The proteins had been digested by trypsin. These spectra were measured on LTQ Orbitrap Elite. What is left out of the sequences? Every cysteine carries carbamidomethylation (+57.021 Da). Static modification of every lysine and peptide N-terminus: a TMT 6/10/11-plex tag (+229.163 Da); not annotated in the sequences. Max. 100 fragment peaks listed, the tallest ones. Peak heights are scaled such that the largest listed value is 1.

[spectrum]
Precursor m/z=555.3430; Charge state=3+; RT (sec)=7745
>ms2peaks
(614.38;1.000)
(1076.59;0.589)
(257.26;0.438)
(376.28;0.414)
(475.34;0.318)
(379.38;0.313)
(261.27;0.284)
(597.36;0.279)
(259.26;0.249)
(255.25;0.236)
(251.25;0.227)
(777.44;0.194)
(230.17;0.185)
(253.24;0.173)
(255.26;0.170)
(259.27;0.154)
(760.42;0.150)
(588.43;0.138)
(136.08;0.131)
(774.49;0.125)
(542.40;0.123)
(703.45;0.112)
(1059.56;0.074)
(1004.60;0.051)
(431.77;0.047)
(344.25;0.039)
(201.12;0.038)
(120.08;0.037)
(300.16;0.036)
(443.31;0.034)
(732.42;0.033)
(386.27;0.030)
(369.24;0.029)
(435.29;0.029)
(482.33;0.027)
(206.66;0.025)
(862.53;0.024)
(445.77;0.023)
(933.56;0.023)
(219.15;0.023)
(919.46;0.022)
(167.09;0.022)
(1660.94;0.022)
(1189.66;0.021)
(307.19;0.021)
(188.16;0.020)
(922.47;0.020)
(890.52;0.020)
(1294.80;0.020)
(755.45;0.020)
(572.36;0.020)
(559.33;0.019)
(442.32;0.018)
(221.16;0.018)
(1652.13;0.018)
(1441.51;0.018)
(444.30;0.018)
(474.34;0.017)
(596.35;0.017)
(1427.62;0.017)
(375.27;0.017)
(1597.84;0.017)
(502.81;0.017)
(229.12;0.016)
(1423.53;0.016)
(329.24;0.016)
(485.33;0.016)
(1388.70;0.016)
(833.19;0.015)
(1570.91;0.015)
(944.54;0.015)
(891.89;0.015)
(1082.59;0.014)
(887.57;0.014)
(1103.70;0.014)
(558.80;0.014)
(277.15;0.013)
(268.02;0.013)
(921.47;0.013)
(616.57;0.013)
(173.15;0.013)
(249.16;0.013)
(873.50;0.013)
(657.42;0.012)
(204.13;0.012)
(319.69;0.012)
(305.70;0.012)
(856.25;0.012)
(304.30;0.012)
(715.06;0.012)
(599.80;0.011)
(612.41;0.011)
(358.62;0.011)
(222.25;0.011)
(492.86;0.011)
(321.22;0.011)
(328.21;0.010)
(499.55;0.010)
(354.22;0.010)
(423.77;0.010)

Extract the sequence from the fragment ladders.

For the precursor at m/z 555.3430 in charge state 3+, the neutral mass is 1663.007 Da.

The y series goes from the C-terminus, and its starting value is water plus a proton (19.018):
y1 376.28: +357.26 = K(+229.16)
y2 475.34: +99.06 = V
y3 588.43: +113.09 = L/I
y4 703.45: +115.02 = D
y5 774.49: +71.04 = A
y6 887.57: +113.08 = L/I
Beyond the last y ion, up to the whole peptide (MH+): 776.44 = a gap, not read here

Reading from the N-terminal end, the b series starts at a proton (1.007):
b1 386.27: +385.26 = R with the terminal +229.16
b3 614.38: +228.11 = a mass that would fit D + L/I, or E + V, or M + P
b4 777.44: +163.06 = Y
b(n) 1076.59: +299.15 = a mass that would fit L/I + W
Interval from the last b ion to the full peptide (MH+ less H2O): 569.41 = a gap, not read here

Putting the steps together: R{228.11}YLADLVK. This is not a full sequence. Each L may be isoleucine.

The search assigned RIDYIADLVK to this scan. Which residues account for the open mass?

228.11 Da is ID, whose residues add up to 228.111.
The peptide's calculated mass is 1663.007 Da.

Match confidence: 0.99
Annotated peaks: 136.08 -> immonium Y, 201.12 -> int. ID-CO, 229.12 -> int. ID, 230.17 -> tag ion, 249.16 -> int. YI-CO, 277.15 -> int. YI, 300.16 -> int. IAD, 376.28 -> y1, 386.27 -> b1, 445.77 -> b5++, 475.34 -> y2, 482.33 -> b2-NH3, 588.43 -> y3, 597.36 -> b3-NH3, 614.38 -> b3, 703.45 -> y4, 760.42 -> b4-NH3, 774.49 -> y5, 777.44 -> b4, 873.50 -> b5-NH3, 887.57 -> y6, 944.54 -> b6-NH3, 1059.56 -> b7-NH3, 1076.59 -> b7